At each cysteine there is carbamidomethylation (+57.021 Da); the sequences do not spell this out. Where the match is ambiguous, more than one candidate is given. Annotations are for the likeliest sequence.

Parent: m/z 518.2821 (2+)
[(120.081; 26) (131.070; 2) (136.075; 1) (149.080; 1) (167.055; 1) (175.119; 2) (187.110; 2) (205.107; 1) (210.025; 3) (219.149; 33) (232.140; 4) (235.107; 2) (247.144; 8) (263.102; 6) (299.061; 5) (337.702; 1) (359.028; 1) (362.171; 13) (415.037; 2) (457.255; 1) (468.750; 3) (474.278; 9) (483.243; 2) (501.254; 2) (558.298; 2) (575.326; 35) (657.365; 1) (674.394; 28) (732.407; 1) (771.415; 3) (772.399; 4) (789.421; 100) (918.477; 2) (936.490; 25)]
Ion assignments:
175.119,y1
232.140,y2
474.278,y3
575.326,y4
674.394,y5
337.702,y5++
789.421,y6
936.490,y7
468.750,y7++
247.144,b2
362.171,b3
457.255,y3-NH3
558.298,y4-NH3
657.365,y5-NH3
771.415,y6-H2O
772.399,y6-NH3
918.477,y7-H2O
219.149,a2
235.107,internal FD-CO
263.102,internal FD
120.081,Imm-F
Shortlist:
1) VFDVTK[GG]GR (99%)
PTMs: a diglycine remnant of ubiquitin on K6
Elemental formula: C45H74N14O14
Error: -1.2 ppm
Bond coverage: 7 of 7
Protein match: Membrane-associated progesterone receptor component 1 (Pgrmc1, O55022)
Position in protein: 97-104
Organism: Mus musculus
Precursor neutral mass: 1034.550 Da
Order not fixed by the main ion series: none

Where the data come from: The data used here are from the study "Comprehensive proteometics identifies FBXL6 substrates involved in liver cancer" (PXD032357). Source species: Mus musculus. The sample: material: liver tissue; health: hepatocellular carcinoma. Digestion protease: trypsin. Fragmentation: HCD; instrument: Orbitrap Fusion.